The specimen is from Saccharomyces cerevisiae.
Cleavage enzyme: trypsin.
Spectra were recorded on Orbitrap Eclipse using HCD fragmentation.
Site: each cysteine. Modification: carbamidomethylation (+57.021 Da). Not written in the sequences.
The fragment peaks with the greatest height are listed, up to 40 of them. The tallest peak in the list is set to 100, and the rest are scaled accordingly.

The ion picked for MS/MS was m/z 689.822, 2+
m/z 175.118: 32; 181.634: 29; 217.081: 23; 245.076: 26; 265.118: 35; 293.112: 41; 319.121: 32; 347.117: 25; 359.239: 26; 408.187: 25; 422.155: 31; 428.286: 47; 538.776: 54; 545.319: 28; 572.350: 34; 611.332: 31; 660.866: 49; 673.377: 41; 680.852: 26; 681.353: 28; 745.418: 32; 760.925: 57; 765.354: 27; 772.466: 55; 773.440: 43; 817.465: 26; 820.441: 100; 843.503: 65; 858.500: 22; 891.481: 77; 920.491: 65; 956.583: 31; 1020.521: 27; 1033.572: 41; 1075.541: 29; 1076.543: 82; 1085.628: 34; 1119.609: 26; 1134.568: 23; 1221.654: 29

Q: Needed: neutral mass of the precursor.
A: A neutral mass of 1377.629 Da follows from (m/z − 1.00728) × 2.

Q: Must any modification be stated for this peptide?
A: No, nothing to report.

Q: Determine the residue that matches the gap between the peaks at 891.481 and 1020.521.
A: The separation is 129.040, consistent with glutamate (E) at residue mass 129.043.

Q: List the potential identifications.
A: {"DENEAFQWALR": 0.99}

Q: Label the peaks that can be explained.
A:
  175.12 y1+
  359.24 y3+
  545.32 y4+
  673.38 y5+
  820.44 y6+
  891.48 y7+
  1020.52 y8+
  1134.57 y9+
  245.08 b2+
  217.08 a2+

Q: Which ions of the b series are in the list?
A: b2.

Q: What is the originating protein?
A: Chitin synthase regulator SKT5 (SKT5, P34226), residues 482 to 492.

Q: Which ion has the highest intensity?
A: The signal at m/z 820.441 corresponds to y6+, namely the last 6 residues (FQWALR), charge 1+.

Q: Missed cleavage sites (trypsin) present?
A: The peptide contains none.